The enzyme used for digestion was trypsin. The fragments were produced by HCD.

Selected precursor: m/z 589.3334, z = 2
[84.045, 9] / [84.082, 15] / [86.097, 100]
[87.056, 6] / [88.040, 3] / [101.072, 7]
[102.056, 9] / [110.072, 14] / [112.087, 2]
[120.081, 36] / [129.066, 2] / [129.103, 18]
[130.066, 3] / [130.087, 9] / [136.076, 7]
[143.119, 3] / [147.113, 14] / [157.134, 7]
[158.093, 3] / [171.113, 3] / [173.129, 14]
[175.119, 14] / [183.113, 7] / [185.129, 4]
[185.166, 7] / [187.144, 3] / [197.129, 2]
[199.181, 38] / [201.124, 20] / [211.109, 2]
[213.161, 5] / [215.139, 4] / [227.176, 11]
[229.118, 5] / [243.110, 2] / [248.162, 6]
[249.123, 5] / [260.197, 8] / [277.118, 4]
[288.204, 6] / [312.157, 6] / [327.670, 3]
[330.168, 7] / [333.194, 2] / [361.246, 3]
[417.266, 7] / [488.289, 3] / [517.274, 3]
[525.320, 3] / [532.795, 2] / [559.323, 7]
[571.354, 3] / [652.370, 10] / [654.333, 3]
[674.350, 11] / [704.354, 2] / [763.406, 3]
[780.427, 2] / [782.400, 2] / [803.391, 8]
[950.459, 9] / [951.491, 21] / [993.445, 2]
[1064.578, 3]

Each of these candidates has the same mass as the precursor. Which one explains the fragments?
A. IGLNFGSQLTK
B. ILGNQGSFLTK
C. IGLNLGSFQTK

Option B: ILGNQGSFLTK.

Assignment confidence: near certain, 99%
Fragment ions: 86.10 immonium L/I, 199.18 a2, 120.08 immonium F, 951.49 y9, 129.10 y1-H2O, 84.08 immonium K-NH3, 147.11 y1, 227.18 b2, 652.37 y6, 84.05 immonium Q-NH3, 130.09 y1-NH3, 101.07 immonium Q, 87.06 immonium N, 248.16 y2, 215.14 internal-LT, 143.12 internal-LG-CO, 171.11 internal-LG, 361.25 y3, 763.41 y7-NH3, 1064.58 y10, 187.14 internal-LT-CO, 243.11 internal-NQ, 780.43 y7, 532.80 y10 2+, 197.13 internal-LT-H2O